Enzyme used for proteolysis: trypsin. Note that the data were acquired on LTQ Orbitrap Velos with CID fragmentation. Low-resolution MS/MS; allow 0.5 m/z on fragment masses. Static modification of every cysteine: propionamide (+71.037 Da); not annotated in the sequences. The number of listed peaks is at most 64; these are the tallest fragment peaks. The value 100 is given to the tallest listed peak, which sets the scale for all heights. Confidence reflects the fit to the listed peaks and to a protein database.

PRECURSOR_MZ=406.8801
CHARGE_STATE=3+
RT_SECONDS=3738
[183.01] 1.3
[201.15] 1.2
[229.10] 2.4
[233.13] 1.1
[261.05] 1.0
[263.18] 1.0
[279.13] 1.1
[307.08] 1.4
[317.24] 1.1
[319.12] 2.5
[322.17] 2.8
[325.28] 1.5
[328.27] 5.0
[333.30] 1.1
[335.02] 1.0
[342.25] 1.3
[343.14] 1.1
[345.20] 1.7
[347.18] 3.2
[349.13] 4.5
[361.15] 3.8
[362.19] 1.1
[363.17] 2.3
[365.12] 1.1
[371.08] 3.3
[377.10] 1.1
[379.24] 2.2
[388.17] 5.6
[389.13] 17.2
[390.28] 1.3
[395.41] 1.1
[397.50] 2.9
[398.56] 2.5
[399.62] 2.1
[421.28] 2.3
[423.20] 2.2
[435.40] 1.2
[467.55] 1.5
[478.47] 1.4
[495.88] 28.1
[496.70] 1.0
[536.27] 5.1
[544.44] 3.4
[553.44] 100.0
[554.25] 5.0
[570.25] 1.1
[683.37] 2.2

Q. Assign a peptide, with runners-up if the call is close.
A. IDGHLFDVFR
P(correct): 99%

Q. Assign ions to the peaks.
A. 229.10 -> b2, 322.17 -> y2, 421.28 -> y3, 423.20 -> b4, 495.88 -> y8++, 553.44 -> y9++

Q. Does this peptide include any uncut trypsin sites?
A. None present.

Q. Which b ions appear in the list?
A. b2 and b4.

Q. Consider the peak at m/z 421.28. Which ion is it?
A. m/z 421.28 is due to y3, that is, the last 3 residues (VFR), charge 1+.